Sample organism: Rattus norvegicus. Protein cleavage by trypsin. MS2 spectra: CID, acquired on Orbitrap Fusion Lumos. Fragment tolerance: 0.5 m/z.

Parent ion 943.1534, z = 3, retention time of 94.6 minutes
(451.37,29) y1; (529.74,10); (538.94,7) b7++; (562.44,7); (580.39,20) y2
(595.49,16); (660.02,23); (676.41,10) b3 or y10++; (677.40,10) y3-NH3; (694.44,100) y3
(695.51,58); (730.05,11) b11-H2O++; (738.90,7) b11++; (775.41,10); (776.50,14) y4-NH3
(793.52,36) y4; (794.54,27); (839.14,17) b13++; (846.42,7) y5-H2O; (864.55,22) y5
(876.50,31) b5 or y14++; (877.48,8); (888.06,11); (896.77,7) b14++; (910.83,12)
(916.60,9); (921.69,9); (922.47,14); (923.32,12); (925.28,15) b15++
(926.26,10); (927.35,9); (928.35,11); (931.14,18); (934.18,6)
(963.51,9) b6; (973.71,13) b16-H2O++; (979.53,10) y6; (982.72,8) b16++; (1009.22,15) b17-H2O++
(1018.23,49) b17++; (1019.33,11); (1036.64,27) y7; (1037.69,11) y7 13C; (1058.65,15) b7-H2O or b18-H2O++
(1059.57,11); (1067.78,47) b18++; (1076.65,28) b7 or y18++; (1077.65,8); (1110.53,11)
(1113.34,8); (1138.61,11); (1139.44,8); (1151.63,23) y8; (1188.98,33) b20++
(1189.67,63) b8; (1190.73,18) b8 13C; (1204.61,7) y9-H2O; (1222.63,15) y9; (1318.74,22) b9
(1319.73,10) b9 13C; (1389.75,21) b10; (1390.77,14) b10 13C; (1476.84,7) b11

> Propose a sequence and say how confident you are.
[TMTpro]-EQNSLSLLEASEADGDAVNEK[TMTpro] [near certain]

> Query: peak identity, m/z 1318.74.
m/z 1318.74 is identified as b9, representing the first 9 residues (EQNSLSLLE), charge 1+.

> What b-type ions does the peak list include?
b6, b7, b8, b9, b10, b11, b13, b14, b15, b16, b17, b18 and b20.